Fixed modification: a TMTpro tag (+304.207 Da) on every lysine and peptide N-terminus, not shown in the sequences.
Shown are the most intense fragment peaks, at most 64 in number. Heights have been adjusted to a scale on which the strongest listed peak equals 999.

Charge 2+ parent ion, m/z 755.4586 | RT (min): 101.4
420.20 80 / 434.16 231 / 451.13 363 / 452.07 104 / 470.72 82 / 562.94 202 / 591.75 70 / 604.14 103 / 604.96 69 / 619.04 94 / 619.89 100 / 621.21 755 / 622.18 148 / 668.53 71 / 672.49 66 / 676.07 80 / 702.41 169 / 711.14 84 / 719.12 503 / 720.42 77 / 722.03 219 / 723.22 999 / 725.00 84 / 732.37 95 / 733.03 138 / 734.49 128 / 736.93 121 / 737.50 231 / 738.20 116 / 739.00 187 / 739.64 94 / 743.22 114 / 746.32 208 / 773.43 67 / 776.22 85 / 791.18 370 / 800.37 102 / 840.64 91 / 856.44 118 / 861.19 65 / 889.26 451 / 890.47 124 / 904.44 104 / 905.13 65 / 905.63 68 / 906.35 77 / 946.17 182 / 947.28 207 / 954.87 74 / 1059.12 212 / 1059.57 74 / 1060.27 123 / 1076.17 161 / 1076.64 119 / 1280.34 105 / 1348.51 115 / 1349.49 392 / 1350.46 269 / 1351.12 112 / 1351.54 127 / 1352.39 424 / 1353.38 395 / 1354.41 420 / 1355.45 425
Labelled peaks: 621.21 is y_3, 719.12 is b_4, 889.26 is b_6, 791.18 is y_5, 451.13 is y_1, 434.16 is b_1 or y_1-NH3, 746.32 is prec-H2O++, 947.28 is y_7, 562.94 is b_2, 946.17 is b_7, 1076.17 is y_8, 622.18 is y_3 M+1, 452.07 is y_1 M+1, 604.14 is y_3-NH3, 619.89 is b_3, 776.22 is b_5, 861.19 is a_6
Peptide call: EEGVGIGIK (firm)
Modifications: only the fixed ones
Precursor error: -2.2 ppm
Bond coverage: 8 of 8
Residues the ladder does not order: none

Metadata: Species of origin: Bacillus phage SPO1. Experimental condition: material: phage-infected cell lysate; extract: soluble protein after heat treatment (PISA); multiplexed conditions: buffer control, 3′3′-cGAMP 200 µM, 3′3′-cGG 200 µM; heat gradient 48–58 °C. Digestion was done with trypsin. The mass spectrometer used was Orbitrap Eclipse, with CID as the fragmentation method. Fragment tolerance: 0.5 m/z.